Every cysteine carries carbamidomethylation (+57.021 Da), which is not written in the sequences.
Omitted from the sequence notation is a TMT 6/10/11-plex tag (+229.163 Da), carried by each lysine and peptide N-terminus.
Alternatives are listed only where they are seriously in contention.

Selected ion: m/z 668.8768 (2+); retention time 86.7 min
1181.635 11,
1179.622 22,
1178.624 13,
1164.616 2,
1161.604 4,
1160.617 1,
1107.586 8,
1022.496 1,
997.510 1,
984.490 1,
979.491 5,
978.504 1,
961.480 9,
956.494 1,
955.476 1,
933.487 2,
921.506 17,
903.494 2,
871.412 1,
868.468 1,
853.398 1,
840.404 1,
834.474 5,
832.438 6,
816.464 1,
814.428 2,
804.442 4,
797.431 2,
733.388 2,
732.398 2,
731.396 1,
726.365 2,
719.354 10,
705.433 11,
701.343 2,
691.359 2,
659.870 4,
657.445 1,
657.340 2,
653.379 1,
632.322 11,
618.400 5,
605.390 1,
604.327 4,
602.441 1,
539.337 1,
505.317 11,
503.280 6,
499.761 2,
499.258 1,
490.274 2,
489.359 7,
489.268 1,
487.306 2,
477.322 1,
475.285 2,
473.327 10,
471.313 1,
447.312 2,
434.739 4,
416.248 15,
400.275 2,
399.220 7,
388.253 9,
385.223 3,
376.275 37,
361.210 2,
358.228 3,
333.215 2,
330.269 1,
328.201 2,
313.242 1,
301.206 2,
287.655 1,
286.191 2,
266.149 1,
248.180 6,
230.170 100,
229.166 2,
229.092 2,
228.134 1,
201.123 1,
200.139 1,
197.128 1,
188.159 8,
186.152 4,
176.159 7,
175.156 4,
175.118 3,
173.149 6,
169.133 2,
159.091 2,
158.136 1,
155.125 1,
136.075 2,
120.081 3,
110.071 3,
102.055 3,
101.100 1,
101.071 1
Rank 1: WSESLEK, 99%
Molecular formula: C55[13C]8H99N11[15N]2O18 | Calculated monoisotopic mass: 1335.7440 Da | Share of listed intensity explained: 57% | Cleavages seen: 6 of 6 | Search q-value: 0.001 | Protein match: Regulator of G-protein signaling 3 (Rgs3, Q9DC04) | Observed mass: 1335.739 Da | Stretches of unproven order: none
Fragment matches:
102.055: imm. E
159.091: imm. W
230.170: tag ion
376.275: y1
388.253: a1
416.248: b1
475.285: a2
487.306: y2-H2O
503.280: b2
505.317: y2
604.327: a3
618.400: y3
632.322: b3
659.870: parent-H2O²⁺
691.359: a4
701.343: b4-H2O
705.433: y4
719.354: b4
804.442: a5
814.428: b5-H2O
816.464: y5-H2O
832.438: b5
834.474: y5
903.494: y6-H2O
921.506: y6
933.487: a6
961.480: b6

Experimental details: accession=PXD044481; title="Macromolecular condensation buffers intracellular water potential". The sample material stems from Mus musculus. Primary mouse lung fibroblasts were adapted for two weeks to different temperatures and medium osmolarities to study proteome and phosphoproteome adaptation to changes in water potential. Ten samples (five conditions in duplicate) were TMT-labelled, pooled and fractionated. Proteins were cut into peptides with trypsin. MS/MS on Q Exactive, fragmentation by HCD.